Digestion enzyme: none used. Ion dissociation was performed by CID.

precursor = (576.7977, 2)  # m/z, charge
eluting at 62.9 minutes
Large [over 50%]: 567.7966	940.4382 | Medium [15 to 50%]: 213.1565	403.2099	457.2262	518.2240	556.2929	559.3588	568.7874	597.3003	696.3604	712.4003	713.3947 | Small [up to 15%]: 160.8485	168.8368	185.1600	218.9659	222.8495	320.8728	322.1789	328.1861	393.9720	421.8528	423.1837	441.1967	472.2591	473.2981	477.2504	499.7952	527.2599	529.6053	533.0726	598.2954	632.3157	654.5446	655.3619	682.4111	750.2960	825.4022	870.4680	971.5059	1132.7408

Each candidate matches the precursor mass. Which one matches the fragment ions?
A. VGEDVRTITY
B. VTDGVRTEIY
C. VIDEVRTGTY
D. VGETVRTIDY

Choice C (VIDEVRTGTY).

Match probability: 0.99
Fragment annotation: 441.1967 y4, 597.3003 y5, 696.3604 y6, 825.4022 y7, 940.4382 y8, 527.2599 y9(2+), 213.1565 b2, 328.1861 b3, 457.2262 b4, 556.2929 b5, 712.4003 b6, 870.4680 b8, 971.5059 b9, 423.1837 y4-H2O, 477.2504 b9-H2O(2+), 185.1600 a2, 567.7966 parent-H2O(2+)